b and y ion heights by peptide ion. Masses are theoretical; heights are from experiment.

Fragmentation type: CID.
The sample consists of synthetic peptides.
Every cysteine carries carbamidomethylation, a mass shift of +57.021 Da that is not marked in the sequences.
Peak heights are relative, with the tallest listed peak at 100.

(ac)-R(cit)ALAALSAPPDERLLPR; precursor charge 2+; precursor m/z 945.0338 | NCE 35
271.140 3 b2
272.172 2 y2
384.224 10 b3
385.256 3 y3
455.261 22 b4
498.340 5 y4
526.298 31 b5
546.812 8 y9²⁺
582.330 3 y10²⁺
625.846 3 y11²⁺
639.382 11 b6
654.441 14 y5
682.388 3 y12²⁺
717.907 3 y13²⁺
726.414 2 b7
753.425 3 y14²⁺
783.484 100 y6
809.967 5 y15²⁺
845.486 14 y16²⁺
898.510 1 y7
995.563 1 y8
1092.616 21 y9
1163.653 4 y10
1250.685 6 y11
1363.769 2 y12
1391.728 2 b13
1434.806 2 y13
1504.812 1 b14
1505.844 2 y14
1617.896 6 b15
1618.927 5 y15
1689.965 2 y16
1714.949 1 b16

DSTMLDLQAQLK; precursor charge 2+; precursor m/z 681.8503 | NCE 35
260.197 17 y2
304.114 6 b3
388.255 18 y3
435.154 10 b4
459.293 60 y4
464.777 3 y8²⁺
530.297 22 y9²⁺
548.238 35 b5
580.821 31 y10²⁺
587.351 38 y5
624.337 2 y11²⁺
663.265 68 b6
700.435 25 y6
776.349 29 b7
815.462 100 y7
904.408 35 b8
928.546 72 y8
975.445 27 b9
1059.587 19 y9
1103.504 25 b10
1160.634 3 y10
1216.588 30 b11

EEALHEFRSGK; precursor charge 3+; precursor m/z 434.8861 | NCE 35
297.672 3 y5²⁺
428.695 100 b7²⁺
430.722 1 y7²⁺
522.783 2 y9²⁺
578.773 1 b10²⁺

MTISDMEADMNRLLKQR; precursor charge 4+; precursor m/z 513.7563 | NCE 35
233.095 5 b2
415.568 4 y10³⁺
502.262 10 y12³⁺
529.816 2 y8²⁺
540.605 3 y13³⁺
569.615 24 y14³⁺
587.330 2 y9²⁺
607.310 100 y15³⁺
622.848 5 y10²⁺
640.992 75 y16³⁺
687.370 2 y11²⁺
752.890 1 y12²⁺
810.403 3 y13²⁺
853.919 12 y14²⁺

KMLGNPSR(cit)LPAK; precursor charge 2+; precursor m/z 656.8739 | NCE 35
218.150 5 y2
260.143 6 b2
315.203 74 y3
373.227 9 b3
385.232 3 y7²⁺
428.287 100 y4
430.248 7 b4
443.234 1 b8²⁺
470.764 2 y9²⁺
499.776 4 b9²⁺
527.306 58 y10²⁺
544.291 18 b5
548.303 4 b10²⁺
583.821 7 b11²⁺
585.372 6 y5
592.826 21 y11²⁺
641.344 6 b6
672.404 5 y6
728.376 4 b7
769.457 95 y7
883.500 15 y8
885.461 9 b8
940.521 45 y9
998.545 69 b9
1053.605 50 y10
1095.598 1 b10
1166.635 16 b11
1184.646 41 y11